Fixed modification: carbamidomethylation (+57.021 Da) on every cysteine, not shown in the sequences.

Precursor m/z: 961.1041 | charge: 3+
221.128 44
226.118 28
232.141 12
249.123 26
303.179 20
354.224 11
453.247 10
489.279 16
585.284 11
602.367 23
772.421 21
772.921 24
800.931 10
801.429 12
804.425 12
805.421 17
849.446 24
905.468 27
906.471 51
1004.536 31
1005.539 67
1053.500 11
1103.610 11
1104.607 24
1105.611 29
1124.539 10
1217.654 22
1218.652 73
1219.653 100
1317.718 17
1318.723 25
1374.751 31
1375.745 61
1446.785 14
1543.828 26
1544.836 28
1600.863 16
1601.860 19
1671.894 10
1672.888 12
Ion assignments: y8 = 849.446; y10 = 1053.500; y11 = 1124.539
Peptide call: [-17.0265]-QAIDDDSNQTGQM[+15.9949]VAALAGM[+15.9949]PQATFASK (60%); or anything else (40%)
Measured neutral mass: 2880.290 Da
Likely interfering peptide: TFAGPAGVNVVTSDISVAGR/2 at m/z 959.51, with y2 = 232.141; b2 = 249.123; y3 = 303.179; y5 = 489.279; y8 = 804.425; y9 = 905.468; y10 = 1004.536; y11 = 1103.610; y12 = 1217.654

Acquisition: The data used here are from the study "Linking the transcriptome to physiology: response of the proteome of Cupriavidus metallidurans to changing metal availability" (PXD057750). Sample organism: Cupriavidus metallidurans CH34. Conditions of this sample: medium: Tris-buffered mineral salt medium with sodium gluconate. The peptides result from digestion with trypsin. Fragmentation was carried out by HCD, with Orbitrap Exploris 480 as the instrument.